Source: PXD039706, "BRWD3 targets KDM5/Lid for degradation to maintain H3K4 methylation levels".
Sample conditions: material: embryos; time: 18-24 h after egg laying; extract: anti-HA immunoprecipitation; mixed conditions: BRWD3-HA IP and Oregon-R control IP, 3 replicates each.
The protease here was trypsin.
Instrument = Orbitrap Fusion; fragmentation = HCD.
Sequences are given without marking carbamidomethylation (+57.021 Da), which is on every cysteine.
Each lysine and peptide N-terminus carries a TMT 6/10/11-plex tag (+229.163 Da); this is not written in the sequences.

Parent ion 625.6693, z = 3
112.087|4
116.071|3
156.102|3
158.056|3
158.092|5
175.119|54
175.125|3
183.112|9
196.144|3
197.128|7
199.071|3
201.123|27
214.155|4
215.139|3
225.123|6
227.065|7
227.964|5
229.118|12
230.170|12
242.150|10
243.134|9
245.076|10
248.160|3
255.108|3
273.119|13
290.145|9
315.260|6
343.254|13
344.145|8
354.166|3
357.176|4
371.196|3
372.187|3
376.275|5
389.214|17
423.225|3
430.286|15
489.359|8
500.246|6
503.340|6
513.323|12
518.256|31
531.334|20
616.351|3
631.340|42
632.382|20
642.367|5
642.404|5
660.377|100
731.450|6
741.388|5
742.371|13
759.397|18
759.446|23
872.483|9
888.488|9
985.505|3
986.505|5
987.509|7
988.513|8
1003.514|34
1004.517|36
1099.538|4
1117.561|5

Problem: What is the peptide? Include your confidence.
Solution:
1. LSTEVEDLQLEVDR - 99%

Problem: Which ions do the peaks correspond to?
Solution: immonium R-NH3 (112.087); y1-NH3 (158.092); y1 (175.119); internal EV-CO (201.123); internal LQ-CO (214.155); internal LE-CO (215.139); internal LE-H2O (225.123); internal ED-H2O (227.065); internal EV (229.118); intact tag (230.170); internal LQ (242.150); internal LE (243.134); internal ED (245.076); y2-NH3 (273.119); y2 (290.145); a1 (315.260); b1 (343.254); internal VED (344.145); internal DLQ (357.176); y6-H2O^2 (371.196); y3-NH3 (372.187); y3 (389.214); b2 (430.286); y4-H2O (500.246); a3 (503.340); b3-H2O (513.323); y4 (518.256); b3 (531.334); y5 (631.340); a4 (632.382); b4-H2O (642.367); b4 (660.377); a5 (731.450); y6-H2O (741.388); y6-NH3 (742.371); y6 (759.397); b5 (759.446); y7 (872.483); b6 (888.488); b7-H2O (985.505); y8 (987.509); y8 iso1 (988.513); b7 (1003.514); b7 iso1 (1004.517)

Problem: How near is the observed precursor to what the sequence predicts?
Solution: The calculated m/z comes out at 625.6685, for an error of +1.3 ppm.

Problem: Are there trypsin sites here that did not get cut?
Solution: Zero.

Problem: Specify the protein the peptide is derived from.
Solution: Myosin heavy chain, muscle (Mhc, P05661), residues 1420 to 1433 (other genes whose proteins hold it: 1).